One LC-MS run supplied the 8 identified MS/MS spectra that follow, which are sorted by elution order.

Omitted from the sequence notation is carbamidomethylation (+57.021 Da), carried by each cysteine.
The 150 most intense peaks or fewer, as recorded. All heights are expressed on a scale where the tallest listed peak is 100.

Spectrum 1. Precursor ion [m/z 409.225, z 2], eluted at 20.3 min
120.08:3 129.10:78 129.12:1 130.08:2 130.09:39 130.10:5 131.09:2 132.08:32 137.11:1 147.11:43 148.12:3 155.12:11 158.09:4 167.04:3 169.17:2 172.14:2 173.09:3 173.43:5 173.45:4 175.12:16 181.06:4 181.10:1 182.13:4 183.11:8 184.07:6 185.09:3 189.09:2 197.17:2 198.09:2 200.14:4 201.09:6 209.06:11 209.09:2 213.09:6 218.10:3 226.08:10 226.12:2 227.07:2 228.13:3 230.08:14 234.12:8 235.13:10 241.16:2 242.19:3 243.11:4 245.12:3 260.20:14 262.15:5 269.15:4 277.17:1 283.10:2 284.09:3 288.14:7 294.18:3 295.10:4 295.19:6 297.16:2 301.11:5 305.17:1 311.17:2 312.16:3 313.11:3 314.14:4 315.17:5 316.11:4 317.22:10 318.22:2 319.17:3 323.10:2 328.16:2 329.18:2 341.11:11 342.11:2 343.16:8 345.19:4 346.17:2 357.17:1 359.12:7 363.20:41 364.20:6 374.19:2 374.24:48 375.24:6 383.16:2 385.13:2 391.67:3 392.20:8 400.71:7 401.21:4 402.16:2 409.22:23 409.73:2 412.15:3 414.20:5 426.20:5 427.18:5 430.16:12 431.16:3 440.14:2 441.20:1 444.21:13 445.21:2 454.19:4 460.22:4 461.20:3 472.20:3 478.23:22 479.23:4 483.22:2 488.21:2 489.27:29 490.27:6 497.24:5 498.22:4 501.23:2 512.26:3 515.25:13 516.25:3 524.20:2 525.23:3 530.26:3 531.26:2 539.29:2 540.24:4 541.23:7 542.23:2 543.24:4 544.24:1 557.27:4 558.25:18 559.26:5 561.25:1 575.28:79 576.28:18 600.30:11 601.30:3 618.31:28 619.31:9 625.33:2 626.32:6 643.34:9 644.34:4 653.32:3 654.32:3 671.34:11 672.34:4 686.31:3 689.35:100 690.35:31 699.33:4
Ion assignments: 147.11 = y1; 260.20 = y2; 317.22 = y3; 374.24 = y4; 489.27 = y5; 618.31 = y6; 689.35 = y7; 200.14 = b2; 329.18 = b3; 444.21 = b4; 501.23 = b5; 558.25 = b6; 671.34 = b7; 129.10 = y1-H2O; 130.09 = y1-NH3; 242.19 = y2-H2O; 600.30 = y6-H2O; 182.13 = b2-H2O; 183.11 = b2-NH3; 311.17 = b3-H2O; 312.16 = b3-NH3; 426.20 = b4-H2O; 427.18 = b4-NH3; 483.22 = b5-H2O; 540.24 = b6-H2O; 541.23 = b6-NH3; 653.32 = b7-H2O; 654.32 = b7-NH3; 172.14 = a2; 530.26 = a6; 643.34 = a7; 400.71 = p-NH3²⁺; 409.22 = p²⁺; 173.09 = internal-AE-CO; 201.09 = internal-AE; 228.13 = internal-GGL; 230.08 = internal-DGG; 316.11 = internal-AED; 343.16 = internal-DGGL; 359.12 = internal-EDGG; 131.09 = y1-NH3 isotope; 148.12 = y1 isotope; 318.22 = y3 isotope; 375.24 = y4 isotope; 401.21 = p-NH3²⁺ isotope; 409.73 = p²⁺ isotope; 445.21 = b4 isotope; 490.27 = y5 isotope; 531.26 = a6 isotope; 542.23 = b6-NH3 isotope; 559.26 = b6 isotope; 601.30 = y6-H2O isotope; 619.31 = y6 isotope; 644.34 = a7 isotope; 672.34 = b7 isotope; 690.35 = y7 isotope
Top hit: KAEDGGLK
How sure: 99%
Chemical formula: C34H60N10O13 | Matched intensity: 55% | Cleavages seen: 7 of 7 | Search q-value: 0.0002

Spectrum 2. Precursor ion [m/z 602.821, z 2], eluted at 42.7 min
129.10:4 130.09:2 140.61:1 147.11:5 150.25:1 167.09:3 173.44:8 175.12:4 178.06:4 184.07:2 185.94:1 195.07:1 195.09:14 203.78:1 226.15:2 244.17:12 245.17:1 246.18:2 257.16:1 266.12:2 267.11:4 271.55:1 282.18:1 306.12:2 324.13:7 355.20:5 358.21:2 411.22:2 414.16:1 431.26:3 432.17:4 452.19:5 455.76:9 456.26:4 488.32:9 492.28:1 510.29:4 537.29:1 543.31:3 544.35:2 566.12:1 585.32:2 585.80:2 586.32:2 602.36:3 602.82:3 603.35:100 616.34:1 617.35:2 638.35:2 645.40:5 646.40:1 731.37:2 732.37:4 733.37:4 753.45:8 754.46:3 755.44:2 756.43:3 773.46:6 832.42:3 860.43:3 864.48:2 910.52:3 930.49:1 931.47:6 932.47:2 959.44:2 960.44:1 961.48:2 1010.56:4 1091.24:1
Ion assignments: 147.11 = y1; 244.17 = y2; 543.31 = y5; 753.45 = y7; 1010.56 = y9; 195.09 = b2; 324.13 = b3; 452.19 = b4; 733.37 = b7; 832.42 = b8; 961.48 = b9; 129.10 = y1-H2O; 130.09 = y1-NH3; 226.15 = y2-H2O; 355.20 = y3-H2O; 864.48 = y8-NH3; 306.12 = b3-H2O; 266.12 = b5-H2O²⁺; 167.09 = a2; 602.82 = p²⁺; 510.29 = internal-PLAVE; 245.17 = y2 isotope; 754.46 = y7 isotope
Top hit: GHEQPLAVEPK
How sure: 99%
Chemical formula: C53H85N15O17 | Matched intensity: 31% | Cleavages seen: 8 of 10 | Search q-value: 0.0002

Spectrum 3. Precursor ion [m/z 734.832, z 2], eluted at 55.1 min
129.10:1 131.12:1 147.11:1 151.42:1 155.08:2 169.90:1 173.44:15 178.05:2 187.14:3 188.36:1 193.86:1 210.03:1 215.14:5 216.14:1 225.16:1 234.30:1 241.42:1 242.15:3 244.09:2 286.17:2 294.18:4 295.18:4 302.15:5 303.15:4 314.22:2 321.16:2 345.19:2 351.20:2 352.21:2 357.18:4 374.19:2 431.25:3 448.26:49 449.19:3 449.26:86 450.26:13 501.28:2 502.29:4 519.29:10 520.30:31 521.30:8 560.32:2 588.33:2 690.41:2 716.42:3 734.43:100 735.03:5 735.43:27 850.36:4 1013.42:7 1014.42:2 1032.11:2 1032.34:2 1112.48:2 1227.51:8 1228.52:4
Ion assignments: 850.36 = y7; 1013.42 = y8; 1112.48 = y9; 1227.51 = y10; 242.15 = b2; 357.18 = b3; 1014.42 = y8 isotope
Top hit: LQDVYSSEEENR
How sure: 90%
Chemical formula: C60H93N17O26 | Matched intensity: 7% | Cleavages seen: 4 of 11 | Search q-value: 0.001

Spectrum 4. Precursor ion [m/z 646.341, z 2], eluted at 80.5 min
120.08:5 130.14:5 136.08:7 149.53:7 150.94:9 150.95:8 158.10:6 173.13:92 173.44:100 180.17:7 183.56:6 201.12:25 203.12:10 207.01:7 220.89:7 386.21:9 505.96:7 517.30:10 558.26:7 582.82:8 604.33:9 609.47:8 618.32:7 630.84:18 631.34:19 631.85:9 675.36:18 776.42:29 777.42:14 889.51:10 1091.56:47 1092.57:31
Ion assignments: 517.30 = y4; 604.33 = y5; 675.36 = y6; 776.42 = y7; 889.51 = y8; 1091.56 = y10; 201.12 = b2; 386.21 = y3-H2O; 173.13 = a2; 777.42 = y7 isotope; 1092.57 = y10 isotope
Top hit: TVSDLTASLQEK
How sure: 99%
Chemical formula: C54H94N14O22 | Matched intensity: 53% | Cleavages seen: 6 of 11 | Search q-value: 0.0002

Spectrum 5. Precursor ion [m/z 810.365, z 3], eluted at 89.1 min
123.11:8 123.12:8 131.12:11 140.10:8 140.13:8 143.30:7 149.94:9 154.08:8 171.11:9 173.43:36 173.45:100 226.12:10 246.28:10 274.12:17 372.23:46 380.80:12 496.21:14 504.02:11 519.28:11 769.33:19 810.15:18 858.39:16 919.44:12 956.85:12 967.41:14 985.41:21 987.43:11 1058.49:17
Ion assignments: 372.23 = y3; 858.39 = y7; 987.43 = y8; 1058.49 = y9; 274.12 = b2; 769.33 = b7; 496.21 = internal-PPDGE
Top hit: LCPPDGESVSSELAEENNEPQK
How sure: 90%
Chemical formula: C99H157N27O42S | Matched intensity: 29% | Cleavages seen: 6 of 21 | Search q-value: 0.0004

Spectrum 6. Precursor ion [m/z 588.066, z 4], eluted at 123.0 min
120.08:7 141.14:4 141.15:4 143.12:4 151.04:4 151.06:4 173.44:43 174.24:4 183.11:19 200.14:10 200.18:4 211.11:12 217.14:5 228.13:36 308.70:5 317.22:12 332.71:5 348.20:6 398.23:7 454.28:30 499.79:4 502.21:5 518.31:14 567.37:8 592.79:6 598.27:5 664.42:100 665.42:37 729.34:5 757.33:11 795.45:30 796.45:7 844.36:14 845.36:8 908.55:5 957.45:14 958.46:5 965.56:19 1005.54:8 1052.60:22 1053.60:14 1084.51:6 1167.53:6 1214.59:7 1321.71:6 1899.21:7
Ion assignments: 317.22 = y3; 454.28 = y4; 567.37 = y5; 664.42 = y6; 332.71 = y6²⁺; 795.45 = y7; 398.23 = y7²⁺; 908.55 = y8; 965.56 = y9; 1052.60 = y10; 228.13 = b2; 592.79 = b10²⁺; 211.11 = b2-NH3; 1167.53 = b10-NH3; 200.14 = a2; 348.20 = internal-PLH; 502.21 = internal-SYNH; 518.31 = internal-PLHGL; 665.42 = y6 isotope; 796.45 = y7 isotope; 1053.60 = y10 isotope
Top hit: LNLSYNHINDLSGLMPLHGLK
How sure: 99%
Chemical formula: C105H169N29O30S | Matched intensity: 65% | Cleavages seen: 10 of 20 | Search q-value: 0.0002

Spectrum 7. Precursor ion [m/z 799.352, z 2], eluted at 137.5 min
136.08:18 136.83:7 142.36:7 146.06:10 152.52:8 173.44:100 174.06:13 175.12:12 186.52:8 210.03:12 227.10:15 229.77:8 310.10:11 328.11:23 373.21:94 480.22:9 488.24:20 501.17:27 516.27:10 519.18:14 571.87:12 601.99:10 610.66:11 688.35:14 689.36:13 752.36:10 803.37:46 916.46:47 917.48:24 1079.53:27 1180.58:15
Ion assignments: 373.21 = y3; 488.24 = y4; 688.35 = y6; 803.37 = y7; 916.46 = y8; 1079.53 = y9; 1180.58 = y10; 174.06 = b1; 519.18 = b4; 501.17 = b4-H2O; 146.06 = a1; 227.10 = internal-PE; 136.08 = imm(Y); 689.36 = y6 isotope
Top hit: (ac)-MEDTYIDSLDPEK
How sure: 99%
Chemical formula: C68H104N14O28S | Matched intensity: 57% | Cleavages seen: 8 of 12 | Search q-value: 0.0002

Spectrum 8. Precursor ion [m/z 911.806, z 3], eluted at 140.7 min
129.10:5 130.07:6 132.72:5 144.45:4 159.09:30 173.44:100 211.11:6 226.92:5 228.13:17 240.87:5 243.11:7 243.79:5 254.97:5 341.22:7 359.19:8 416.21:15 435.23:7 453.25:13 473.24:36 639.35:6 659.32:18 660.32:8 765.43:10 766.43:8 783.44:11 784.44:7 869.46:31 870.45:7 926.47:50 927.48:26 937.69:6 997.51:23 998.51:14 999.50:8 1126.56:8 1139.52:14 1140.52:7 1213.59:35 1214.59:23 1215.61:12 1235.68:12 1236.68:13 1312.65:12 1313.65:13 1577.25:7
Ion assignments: 416.21 = y4; 473.24 = y5; 659.32 = y6; 869.46 = y8; 435.23 = y8²⁺; 926.47 = y9; 997.51 = y10; 1126.56 = y11; 1213.59 = y12; 1312.65 = y13; 228.13 = b2; 341.22 = b3; 783.44 = b9; 1235.68 = b13; 129.10 = y1-H2O; 211.11 = b2-NH3; 765.43 = b9-H2O; 243.11 = internal-NQ; 453.25 = internal-PLNQ; 159.09 = imm(W); 660.32 = y6 isotope; 784.44 = b9 isotope; 927.48 = y9 isotope; 998.51 = y10 isotope; 1214.59 = y12 isotope; 1236.68 = b13 isotope; 1313.65 = y13 isotope
Top hit: VQLGGLGSAPLNQWVSEAGPLWGGPDK
How sure: 99%
Chemical formula: C124H189N33O37 | Matched intensity: 68% | Cleavages seen: 13 of 26 | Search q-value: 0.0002

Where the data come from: Derived from Mus musculus. Experimental condition: material: testis lysate; treatment: SLX/SLXL1 antibody immunoprecipitation. Enzyme: trypsin. The fragmentation method was HCD.